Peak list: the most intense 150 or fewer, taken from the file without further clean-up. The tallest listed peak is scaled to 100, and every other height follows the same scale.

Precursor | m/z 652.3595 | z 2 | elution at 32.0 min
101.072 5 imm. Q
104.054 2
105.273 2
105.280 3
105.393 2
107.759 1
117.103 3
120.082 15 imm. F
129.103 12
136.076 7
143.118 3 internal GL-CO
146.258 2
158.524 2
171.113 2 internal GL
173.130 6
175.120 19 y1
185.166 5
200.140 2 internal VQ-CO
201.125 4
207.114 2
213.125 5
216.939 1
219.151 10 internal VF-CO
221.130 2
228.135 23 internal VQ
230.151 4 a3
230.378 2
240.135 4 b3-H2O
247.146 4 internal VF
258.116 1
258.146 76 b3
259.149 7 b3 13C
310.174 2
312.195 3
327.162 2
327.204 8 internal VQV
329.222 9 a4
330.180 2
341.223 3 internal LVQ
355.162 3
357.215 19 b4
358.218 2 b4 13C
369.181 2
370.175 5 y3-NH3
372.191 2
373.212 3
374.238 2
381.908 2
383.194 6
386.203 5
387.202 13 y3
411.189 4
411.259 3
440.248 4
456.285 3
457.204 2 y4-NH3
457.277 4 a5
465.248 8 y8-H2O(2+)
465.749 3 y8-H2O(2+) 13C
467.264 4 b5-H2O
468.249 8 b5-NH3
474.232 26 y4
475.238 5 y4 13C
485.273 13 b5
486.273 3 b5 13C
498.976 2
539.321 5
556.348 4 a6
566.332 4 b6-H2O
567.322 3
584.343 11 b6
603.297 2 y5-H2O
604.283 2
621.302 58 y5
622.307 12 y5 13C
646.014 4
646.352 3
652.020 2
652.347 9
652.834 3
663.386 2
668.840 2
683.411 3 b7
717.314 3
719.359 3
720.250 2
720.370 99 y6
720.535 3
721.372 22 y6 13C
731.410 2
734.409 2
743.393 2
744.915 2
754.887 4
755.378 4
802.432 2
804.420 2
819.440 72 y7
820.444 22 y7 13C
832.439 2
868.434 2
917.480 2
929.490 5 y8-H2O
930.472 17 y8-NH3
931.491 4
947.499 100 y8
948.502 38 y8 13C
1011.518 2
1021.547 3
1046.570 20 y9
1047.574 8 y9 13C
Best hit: SGLVQVVFSPDR
Match confidence: high
Modifications: none; Molecular formula: C58H94N16O18; Bonds covered: 8 of 11; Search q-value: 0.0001; Source protein: Aspartate--tRNA(Asp/Asn) ligase (aspS, A0A1M6IE55)

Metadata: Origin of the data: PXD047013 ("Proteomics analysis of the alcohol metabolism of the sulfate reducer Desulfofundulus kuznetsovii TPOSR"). Species: Desulfofundulus sp. TPOSR. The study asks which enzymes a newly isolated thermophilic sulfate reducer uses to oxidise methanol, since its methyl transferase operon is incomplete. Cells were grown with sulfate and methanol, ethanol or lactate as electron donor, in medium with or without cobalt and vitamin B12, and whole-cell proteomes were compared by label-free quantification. Conditions of this sample: strain: TPOSR (DSM 110707); genome: GCF_011393055.1; material: cells; treatment: lactate (20 mM) as electron donor; time: mid-exponential phase. The protease here was trypsin. Note that the data were acquired on Orbitrap Exploris 480 with HCD fragmentation.